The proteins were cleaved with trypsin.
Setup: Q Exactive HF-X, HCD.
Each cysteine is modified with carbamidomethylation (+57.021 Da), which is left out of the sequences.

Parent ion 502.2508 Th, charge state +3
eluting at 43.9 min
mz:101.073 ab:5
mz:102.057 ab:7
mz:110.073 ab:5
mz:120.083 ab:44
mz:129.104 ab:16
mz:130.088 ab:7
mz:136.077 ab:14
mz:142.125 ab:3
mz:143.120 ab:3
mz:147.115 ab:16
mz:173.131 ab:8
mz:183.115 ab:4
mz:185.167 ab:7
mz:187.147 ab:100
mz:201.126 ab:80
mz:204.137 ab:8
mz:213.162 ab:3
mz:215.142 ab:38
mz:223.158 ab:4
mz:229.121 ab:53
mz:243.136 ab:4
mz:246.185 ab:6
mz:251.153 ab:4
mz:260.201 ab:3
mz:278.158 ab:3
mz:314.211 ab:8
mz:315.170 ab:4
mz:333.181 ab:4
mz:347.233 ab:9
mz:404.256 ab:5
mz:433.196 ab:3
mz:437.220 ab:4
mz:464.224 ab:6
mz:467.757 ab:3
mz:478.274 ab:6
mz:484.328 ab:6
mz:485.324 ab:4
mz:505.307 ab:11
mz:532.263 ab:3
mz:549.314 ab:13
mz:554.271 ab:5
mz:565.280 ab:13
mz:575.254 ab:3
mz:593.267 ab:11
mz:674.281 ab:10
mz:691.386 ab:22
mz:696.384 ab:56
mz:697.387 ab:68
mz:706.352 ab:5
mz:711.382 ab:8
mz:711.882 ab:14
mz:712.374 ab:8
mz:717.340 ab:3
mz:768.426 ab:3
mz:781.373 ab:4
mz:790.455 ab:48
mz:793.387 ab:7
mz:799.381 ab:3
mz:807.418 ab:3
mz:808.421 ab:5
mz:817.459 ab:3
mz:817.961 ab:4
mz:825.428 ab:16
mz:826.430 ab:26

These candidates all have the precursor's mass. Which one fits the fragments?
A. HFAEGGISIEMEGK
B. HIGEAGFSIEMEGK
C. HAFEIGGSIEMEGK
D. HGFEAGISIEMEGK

Best fit: B

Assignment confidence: very high
Fragment ions: imm. F = 120.083; y1 = 147.115; y1-H2O = 129.104; b6 = 565.280; y5 = 593.267; y2 = 204.137; imm. E = 102.057; y1-NH3 = 130.088; y7 = 793.387; y4 = 464.224; imm. H = 110.073; y6 = 706.352; y3-H2O = 315.170; a2 = 223.158; b2 = 251.153; b4 = 437.220; b8-H2O = 781.373; y3 = 333.181; y5-H2O = 575.254; b8 = 799.381